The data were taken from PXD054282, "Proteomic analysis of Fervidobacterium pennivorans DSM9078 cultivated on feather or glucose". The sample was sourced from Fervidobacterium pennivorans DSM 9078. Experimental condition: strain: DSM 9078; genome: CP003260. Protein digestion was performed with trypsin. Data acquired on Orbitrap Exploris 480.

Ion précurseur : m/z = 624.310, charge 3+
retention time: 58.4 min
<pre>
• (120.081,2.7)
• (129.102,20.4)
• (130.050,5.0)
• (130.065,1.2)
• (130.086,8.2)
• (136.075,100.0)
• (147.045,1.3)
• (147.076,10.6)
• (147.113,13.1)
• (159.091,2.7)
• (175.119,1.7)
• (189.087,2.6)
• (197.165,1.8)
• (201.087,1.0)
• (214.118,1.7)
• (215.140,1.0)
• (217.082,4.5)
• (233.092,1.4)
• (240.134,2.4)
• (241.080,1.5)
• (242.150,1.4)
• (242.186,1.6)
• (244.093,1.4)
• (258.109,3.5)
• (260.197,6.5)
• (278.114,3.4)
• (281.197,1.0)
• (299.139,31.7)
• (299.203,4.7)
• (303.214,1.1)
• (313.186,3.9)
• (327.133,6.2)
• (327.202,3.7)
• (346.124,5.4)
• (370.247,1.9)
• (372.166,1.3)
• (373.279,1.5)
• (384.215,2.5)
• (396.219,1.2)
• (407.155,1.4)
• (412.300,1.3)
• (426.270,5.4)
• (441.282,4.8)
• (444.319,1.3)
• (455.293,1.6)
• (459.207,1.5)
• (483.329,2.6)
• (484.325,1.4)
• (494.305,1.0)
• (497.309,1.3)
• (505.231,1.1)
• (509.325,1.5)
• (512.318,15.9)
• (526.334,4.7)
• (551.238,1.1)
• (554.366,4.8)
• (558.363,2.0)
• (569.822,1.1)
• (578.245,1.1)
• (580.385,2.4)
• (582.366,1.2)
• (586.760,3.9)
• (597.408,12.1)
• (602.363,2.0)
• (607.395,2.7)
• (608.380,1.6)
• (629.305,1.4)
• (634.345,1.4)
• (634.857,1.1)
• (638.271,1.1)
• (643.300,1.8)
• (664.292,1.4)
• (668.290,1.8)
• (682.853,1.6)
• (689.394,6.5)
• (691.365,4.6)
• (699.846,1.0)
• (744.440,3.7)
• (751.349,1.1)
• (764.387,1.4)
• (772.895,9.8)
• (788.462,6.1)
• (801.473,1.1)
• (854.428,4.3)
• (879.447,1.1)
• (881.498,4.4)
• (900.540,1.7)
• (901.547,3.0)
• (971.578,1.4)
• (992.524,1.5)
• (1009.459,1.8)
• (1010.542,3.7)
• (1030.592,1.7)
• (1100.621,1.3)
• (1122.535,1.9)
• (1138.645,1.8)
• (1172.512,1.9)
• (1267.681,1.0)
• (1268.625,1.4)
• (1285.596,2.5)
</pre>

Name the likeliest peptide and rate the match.
YYYNEKEHWNALIK
Chance of being right: 0.99

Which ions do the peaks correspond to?
136.075 immonium Y, 299.139 a2, 129.102 y1-H2O, 147.113 y1, 772.895 y12 2+, 130.086 y1-NH3, 260.197 y2, 327.133 b2, 691.365 y11 2+, 881.498 y7, 854.428 y13 2+, 744.440 y6, 1010.542 y8, 278.114 int YN, 159.091 immonium W, 558.363 y5, 1138.645 y9, 242.186 y2-H2O, 682.853 y11-NH3 2+, 373.279 y3, 992.524 y8-H2O, 244.093 int NE, 764.387 y12-NH3 2+, 634.345 y10 2+, 407.155 int YNE, 444.319 y4, 372.166 int WNA, 569.822 y9 2+, 1267.681 y10

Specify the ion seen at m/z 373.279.
m/z 373.279: y3, the last 3 residues (LIK), charge 1+.

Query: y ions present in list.
y1, y2, y3, y4, y5, y6, y7, y8, y9, y10, y11, y12 and y13.

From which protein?
Glycogen synthase (glgA, H9UAQ9), residues 443 to 456.